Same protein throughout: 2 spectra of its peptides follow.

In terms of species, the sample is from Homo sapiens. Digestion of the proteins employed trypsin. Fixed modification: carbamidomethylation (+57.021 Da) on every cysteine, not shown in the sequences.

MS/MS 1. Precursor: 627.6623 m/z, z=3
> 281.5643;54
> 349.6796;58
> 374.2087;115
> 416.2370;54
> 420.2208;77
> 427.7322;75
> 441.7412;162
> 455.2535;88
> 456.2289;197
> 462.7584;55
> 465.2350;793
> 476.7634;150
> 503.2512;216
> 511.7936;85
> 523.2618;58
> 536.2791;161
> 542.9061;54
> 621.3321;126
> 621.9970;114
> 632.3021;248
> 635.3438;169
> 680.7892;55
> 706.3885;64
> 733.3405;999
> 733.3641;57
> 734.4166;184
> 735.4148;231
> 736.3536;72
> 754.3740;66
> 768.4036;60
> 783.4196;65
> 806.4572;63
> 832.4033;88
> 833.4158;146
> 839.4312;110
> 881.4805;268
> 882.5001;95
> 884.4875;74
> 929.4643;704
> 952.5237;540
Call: LGVHEVVFAPVTEEQAR (0.99)
Fragment assignments: [(374.2087, "y3+"), (456.2289, "y8-H2O++"), (465.2350, "y8++"), (476.7634, "b9++"), (503.2512, "y4+"), (536.2791, "b5+"), (621.9970, "parent-NH3+++"), (632.3021, "y5+"), (635.3438, "b6+"), (733.3405, "y6+"), (734.4166, "b7+"), (754.3740, "b14++"), (832.4033, "y7+"), (881.4805, "b8+"), (929.4643, "y8+"), (952.5237, "b9+")]

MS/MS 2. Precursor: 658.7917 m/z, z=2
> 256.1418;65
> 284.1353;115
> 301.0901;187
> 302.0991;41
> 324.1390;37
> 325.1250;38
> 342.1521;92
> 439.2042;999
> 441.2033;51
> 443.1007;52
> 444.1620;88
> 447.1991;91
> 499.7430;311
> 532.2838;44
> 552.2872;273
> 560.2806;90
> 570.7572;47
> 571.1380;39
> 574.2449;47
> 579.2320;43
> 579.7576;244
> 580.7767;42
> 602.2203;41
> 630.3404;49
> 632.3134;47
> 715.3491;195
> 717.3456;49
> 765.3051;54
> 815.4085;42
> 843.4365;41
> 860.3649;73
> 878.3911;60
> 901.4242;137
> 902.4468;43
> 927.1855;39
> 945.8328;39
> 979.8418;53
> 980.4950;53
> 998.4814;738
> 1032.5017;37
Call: ASCPWYLPWH (0.99)
Fragment assignments: [(256.1418, "int PW-CO"), (284.1353, "int PW"), (301.0901, "b3-H2O+"), (342.1521, "y2+"), (439.2042, "y3+"), (444.1620, "int CPW"), (447.1991, "int PWY"), (499.7430, "y7++"), (552.2872, "y4+"), (560.2806, "int PWYL"), (579.7576, "y8++"), (715.3491, "y5+"), (860.3649, "b7-H2O+"), (901.4242, "y6+"), (998.4814, "y7+")]

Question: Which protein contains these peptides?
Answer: Gastric inhibitory polypeptide receptor (GIPR, P48546).

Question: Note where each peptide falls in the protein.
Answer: ASCPWYLPWH (82-91), LGVHEVVFAPVTEEQAR (350-366).

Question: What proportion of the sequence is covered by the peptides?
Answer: covered=27; length=466 residues; coverage=6%